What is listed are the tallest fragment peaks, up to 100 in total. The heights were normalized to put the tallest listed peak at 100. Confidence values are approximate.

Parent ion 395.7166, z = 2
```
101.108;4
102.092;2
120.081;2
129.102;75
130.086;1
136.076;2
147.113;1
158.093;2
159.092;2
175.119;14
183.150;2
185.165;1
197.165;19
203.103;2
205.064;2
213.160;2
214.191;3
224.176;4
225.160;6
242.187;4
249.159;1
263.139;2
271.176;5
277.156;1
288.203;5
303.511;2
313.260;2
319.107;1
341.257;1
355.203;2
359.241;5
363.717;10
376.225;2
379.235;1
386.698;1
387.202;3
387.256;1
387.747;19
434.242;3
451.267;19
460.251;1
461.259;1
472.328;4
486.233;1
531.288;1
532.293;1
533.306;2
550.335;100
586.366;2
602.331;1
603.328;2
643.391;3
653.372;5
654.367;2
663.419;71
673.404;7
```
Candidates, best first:
1. M(+15.99)GNLAIR: fairly confident
Mods: oxidation on M1 | Calculated monoisotopic mass: 789.4167 Da | Precursor mass error: +2.4 ppm | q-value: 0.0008 | Order not shown by the fragments: none
Assigned peaks:
158.093: y1-NH3
175.119: y1
205.064: b2
271.176: y2-NH3
288.203: y2
319.107: b3
359.241: y3
363.717: precursor-CH4SO 2+
387.202: precursor-NH3 2+
472.328: y4
586.366: y5
643.391: y6

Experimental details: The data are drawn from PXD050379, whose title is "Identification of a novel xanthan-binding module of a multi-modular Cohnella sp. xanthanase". This one is from Cohnella sp. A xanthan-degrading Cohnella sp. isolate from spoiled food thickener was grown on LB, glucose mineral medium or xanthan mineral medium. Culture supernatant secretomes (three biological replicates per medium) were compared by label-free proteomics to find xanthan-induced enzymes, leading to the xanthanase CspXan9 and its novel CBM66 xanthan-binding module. The proteins underwent trypsin digestion. For these measurements the instrument was Q Exactive HF and fragmentation was done by HCD.